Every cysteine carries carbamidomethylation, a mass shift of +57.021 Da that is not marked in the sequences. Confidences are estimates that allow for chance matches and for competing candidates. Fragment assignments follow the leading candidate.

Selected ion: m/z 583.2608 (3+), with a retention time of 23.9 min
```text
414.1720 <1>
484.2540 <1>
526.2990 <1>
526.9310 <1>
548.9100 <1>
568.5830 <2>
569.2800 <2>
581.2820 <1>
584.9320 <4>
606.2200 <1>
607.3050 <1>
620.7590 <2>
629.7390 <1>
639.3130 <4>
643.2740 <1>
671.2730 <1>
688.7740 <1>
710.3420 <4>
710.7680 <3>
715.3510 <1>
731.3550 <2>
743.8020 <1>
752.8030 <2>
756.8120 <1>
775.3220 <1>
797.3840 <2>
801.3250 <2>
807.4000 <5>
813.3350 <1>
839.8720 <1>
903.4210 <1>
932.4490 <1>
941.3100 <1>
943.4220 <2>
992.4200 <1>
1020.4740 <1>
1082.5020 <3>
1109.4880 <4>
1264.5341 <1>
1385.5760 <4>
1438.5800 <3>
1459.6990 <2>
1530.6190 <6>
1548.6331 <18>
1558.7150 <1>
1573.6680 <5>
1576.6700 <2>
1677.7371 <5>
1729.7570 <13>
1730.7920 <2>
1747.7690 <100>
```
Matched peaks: 639.3130 y6, 710.3420 y7 +A, 807.4000 y8 +P, 1385.5760 y12, 1548.6331 y13 +Y, 1109.4880 b9, 1438.5800 b13, 801.3250 b14^2 +Y, 1530.6190 y13-H2O, 1747.7690 parent
Peptide: AKYFTEYPAGSGQYK, carrying a potassium ion in place of a proton (+37.956 Da) at an undetermined site
How sure: 90%
Source protein: RagB/SusD domain protein (Fjoh_0404, A5FMX2); Residues: 298-312; Organism: Flavobacterium johnsoniae

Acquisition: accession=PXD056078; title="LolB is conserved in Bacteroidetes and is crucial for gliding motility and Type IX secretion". Sampled organism(s): Flavobacterium johnsoniae. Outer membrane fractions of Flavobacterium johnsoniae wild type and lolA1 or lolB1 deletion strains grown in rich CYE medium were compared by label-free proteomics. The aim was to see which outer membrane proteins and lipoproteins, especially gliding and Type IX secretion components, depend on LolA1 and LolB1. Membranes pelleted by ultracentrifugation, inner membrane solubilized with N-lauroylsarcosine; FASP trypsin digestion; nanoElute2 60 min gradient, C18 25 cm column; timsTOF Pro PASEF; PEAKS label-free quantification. The protein sample was treated with trypsin for digestion. Tandem mass spectra were obtained on timsTOF Pro.